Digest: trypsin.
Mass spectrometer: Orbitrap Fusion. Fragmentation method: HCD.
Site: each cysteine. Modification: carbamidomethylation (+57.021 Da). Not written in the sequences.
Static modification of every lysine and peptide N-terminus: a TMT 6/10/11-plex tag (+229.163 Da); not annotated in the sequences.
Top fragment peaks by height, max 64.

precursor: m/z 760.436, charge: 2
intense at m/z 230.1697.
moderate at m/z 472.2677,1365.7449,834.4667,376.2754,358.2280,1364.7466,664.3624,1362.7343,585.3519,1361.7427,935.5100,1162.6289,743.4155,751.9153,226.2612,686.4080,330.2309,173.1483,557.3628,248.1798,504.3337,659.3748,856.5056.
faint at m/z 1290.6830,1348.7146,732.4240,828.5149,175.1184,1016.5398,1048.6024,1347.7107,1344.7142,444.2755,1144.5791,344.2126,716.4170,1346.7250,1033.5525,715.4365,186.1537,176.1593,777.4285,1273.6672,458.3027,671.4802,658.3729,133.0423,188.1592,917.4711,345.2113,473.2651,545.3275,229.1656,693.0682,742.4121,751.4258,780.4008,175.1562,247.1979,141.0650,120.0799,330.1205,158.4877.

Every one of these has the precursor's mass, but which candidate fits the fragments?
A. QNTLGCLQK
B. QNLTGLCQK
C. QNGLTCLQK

Which one? B, QNLTGLCQK. Match counts for b and y ions: 11 for A, 15 for B and 9 for C.

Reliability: 0.99
Marked peaks: [(133.04, "immonium C(cam)"), (230.17, "tag ion"), (330.23, "a1+"), (358.23, "b1+"), (376.28, "y1+"), (444.28, "a2+"), (472.27, "b2+"), (504.33, "y2+"), (557.36, "a3+"), (585.35, "b3+"), (664.36, "y3+"), (686.41, "b4+"), (743.42, "b5+"), (751.43, "prec-H2O++"), (751.92, "prec-NH3++"), (828.51, "a6+"), (834.47, "y5+"), (856.51, "b6+"), (935.51, "y6+"), (1016.54, "b7+"), (1048.60, "y7+"), (1144.58, "b8+"), (1162.63, "y8+")]